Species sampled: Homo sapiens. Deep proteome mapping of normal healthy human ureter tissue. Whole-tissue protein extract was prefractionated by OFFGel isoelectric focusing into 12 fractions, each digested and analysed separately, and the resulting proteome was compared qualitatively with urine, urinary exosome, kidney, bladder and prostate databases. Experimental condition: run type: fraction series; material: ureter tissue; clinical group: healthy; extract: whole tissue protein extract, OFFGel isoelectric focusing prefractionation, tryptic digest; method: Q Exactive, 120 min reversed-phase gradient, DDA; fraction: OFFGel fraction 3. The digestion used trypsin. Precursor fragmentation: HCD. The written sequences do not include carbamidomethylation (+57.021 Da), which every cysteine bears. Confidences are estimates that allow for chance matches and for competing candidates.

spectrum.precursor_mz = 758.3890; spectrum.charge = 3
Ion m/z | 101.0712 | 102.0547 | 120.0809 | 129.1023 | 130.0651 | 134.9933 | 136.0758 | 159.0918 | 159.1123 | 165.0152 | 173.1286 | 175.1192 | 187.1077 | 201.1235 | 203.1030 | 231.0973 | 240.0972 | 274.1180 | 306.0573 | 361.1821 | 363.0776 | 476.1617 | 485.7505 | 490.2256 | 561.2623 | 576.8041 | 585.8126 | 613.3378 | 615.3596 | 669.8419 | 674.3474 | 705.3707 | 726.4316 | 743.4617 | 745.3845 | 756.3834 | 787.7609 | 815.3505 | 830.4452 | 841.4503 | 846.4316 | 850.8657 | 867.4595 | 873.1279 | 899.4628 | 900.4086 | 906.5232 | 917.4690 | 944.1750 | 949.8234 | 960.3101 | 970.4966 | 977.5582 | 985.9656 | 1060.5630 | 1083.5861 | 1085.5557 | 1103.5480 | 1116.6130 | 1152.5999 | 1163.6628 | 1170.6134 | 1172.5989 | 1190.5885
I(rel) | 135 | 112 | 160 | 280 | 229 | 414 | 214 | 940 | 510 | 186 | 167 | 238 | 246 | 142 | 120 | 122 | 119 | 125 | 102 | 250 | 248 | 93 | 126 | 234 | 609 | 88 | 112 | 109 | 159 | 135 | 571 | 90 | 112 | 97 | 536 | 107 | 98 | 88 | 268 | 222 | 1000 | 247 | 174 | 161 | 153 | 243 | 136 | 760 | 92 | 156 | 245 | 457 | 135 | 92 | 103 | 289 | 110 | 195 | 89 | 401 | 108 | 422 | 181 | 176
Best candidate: SLRQQLDELSWATALAEGER
How sure: high
Modified residues: none
Elemental formula: C97H157N29O34
Precursor mass error: +0.2 ppm
Explained intensity: 59%
Backbone bonds with an ion: 15 of 19
Source protein: Synemin (SYNM, O15061)
Residues: 66-85
Taxon: Homo sapiens
Order not fixed by the main ion series: S1-L2, R3-Q5, G18-E19
Assigned peaks: y1 (175.1192), y3 (361.1821), y4 (490.2256), y5 (561.2623), y6 (674.3474), y7 (745.3845), y8 (846.4316), y9 (917.4690), y10 (1103.5480), y11 (1190.5885), b2 (201.1235), b5 (613.3378), b6 (726.4316), b7 (841.4503), b8 (970.4966), b8++ (485.7505), b9 (1083.5861), b10 (1170.6134), b10++ (585.8126), y9-H2O (899.4628), b10-H2O (1152.5999), b10-H2O++ (576.8041), b11-H2O++ (669.8419), b13-NH3++ (756.3834), a2 (173.1286), internal SW (274.1180), Q immonium (101.0712), E immonium (102.0547), W immonium (159.0918)